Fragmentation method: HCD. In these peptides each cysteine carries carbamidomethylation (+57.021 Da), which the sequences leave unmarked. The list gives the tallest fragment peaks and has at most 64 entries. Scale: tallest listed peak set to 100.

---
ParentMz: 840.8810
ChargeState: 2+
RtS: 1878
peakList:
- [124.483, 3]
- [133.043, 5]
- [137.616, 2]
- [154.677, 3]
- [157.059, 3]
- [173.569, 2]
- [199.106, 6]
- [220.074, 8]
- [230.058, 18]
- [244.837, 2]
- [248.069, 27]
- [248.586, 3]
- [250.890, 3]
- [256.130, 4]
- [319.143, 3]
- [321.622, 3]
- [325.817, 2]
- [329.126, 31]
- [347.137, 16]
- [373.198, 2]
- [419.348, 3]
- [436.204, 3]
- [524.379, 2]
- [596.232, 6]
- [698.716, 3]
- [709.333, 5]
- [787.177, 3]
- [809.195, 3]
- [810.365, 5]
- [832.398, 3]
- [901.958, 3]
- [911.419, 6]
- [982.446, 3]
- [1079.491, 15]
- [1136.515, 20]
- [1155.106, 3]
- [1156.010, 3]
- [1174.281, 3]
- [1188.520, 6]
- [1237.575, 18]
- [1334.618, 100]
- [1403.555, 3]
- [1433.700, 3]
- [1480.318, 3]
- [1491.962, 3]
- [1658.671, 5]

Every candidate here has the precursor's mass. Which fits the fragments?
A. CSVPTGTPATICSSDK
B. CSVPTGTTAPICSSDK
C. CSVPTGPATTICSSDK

C.

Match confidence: high
Annotation:
m/z 436.204: y4
m/z 596.232: y5 +C
m/z 810.365: y7 +TI
m/z 911.419: y8 +T
m/z 982.446: y9 +A
m/z 1079.491: y10 +P
m/z 1136.515: y11 +G
m/z 1237.575: y12 +T
m/z 1334.618: y13 +P
m/z 1433.700: y14 +V
m/z 248.069: b2 +CS
m/z 347.137: b3 +V
m/z 230.058: b2-H2O
m/z 329.126: b3-H2O
m/z 133.043: a1
m/z 220.074: a2
m/z 319.143: a3
m/z 199.106: PT internal
m/z 256.130: PTG internal